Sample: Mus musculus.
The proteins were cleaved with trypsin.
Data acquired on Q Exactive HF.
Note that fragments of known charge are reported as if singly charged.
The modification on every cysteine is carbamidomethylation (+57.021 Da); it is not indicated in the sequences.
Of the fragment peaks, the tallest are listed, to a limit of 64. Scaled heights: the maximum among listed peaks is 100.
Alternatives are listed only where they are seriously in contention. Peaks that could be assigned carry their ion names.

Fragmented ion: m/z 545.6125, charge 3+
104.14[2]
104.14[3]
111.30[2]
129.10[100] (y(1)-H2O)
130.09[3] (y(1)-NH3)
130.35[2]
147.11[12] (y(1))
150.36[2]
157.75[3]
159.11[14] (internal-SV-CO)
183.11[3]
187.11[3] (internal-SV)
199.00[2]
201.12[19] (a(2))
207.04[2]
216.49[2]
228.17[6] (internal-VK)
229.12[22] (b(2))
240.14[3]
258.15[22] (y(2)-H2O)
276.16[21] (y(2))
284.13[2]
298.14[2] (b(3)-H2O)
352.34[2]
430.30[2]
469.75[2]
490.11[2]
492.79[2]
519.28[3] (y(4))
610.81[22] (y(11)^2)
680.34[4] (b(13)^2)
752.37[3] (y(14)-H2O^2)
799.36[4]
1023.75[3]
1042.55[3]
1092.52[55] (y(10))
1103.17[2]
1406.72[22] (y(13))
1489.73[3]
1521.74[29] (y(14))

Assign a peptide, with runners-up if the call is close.
IDSVKPSSSSQKDEK
Certainty: 0.99